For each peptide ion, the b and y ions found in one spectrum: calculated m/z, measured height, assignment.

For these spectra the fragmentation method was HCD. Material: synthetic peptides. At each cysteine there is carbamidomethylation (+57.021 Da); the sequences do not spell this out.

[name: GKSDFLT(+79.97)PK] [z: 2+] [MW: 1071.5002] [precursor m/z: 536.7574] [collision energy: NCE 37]
mass	RA	label
147.113	2600	y1
186.124	5200	b2
244.166	10000	y2
273.156	700	b3
388.183	700	b4
425.180	600	y3
538.264	300	y4
648.335	400	b6
685.332	1200	y5
800.359	800	y6
887.391	2900	y7
END

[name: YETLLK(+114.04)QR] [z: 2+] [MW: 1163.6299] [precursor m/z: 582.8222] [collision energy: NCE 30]
mass	RA	label
175.119	1000	y1
293.113	4900	b2
303.178	1600	y2
329.703	500	y4++
386.245	400	y5++
394.161	2100	b3
436.769	1300	y6++
501.291	200	y7++
507.245	400	b4
545.315	4900	y3
620.329	300	b5
658.399	7002	y4
771.484	3701	y5
872.531	10000	y6
1001.574	1400	y7
END

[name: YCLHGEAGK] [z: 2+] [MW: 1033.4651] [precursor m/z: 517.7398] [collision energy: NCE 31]
mass	RA	label
147.113	2200	y1
204.134	2500	y2
275.171	3301	y3
299.651	1400	y6++
324.101	6899	b2
356.193	1100	y7++
404.214	900	y4
436.208	6699	y8++
461.235	7900	y5
574.244	1300	b4
598.294	9702	y6
631.266	600	b5
711.378	10000	y7
760.308	1899	b6
831.345	1100	b7
871.409	3301	y8
888.367	1200	b8
END